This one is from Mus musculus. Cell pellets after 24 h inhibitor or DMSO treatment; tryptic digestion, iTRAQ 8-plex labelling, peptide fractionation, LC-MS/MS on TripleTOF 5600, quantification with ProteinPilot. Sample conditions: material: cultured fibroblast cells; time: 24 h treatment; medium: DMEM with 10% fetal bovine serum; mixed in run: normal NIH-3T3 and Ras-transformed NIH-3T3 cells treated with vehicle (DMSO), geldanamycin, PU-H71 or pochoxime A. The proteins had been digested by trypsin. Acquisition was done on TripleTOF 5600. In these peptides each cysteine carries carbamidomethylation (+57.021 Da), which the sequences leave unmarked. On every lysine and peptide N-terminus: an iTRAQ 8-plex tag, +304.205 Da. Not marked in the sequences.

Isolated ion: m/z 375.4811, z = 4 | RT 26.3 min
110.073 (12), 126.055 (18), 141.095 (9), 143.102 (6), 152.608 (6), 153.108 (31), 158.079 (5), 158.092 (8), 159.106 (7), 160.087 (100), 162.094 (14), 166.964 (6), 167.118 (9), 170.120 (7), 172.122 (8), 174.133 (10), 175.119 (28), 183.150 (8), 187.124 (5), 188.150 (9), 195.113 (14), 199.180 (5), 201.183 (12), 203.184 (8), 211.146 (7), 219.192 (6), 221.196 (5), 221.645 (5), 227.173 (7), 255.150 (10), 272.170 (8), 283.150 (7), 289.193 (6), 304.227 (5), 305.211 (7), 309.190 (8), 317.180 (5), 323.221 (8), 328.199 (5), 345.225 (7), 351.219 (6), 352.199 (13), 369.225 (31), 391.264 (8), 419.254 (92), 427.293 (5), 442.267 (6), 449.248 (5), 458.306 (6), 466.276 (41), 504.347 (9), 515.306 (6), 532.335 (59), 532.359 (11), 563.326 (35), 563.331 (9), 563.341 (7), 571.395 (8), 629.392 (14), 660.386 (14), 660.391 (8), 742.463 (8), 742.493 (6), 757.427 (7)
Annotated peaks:
158.09: y1-NH3
167.12: int. PP-CO
175.12: y1
183.15: int. LP-CO
195.11: int. PP
211.15: int. LP
255.15: y2-NH3
272.17: y2
305.21: cleaved tag
352.20: y3-NH3
369.23: y3
391.26: a1
419.25: b1
449.25: y4-NH3
466.28: y4
504.35: a2
515.31: b2-NH3
532.34: b2
563.33: y5
629.39: b3
660.39: y6
742.46: b4
757.43: y7
Shortlist: {"NLPLPPPPPPR": "almost certain"}
Modifications: only the fixed ones
Elemental formula: C64[13C]7H115N18[15N]O16
Error: -1.4 ppm
Backbone bonds with an ion: 10 of 10
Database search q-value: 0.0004
Observed mass: 1497.895 Da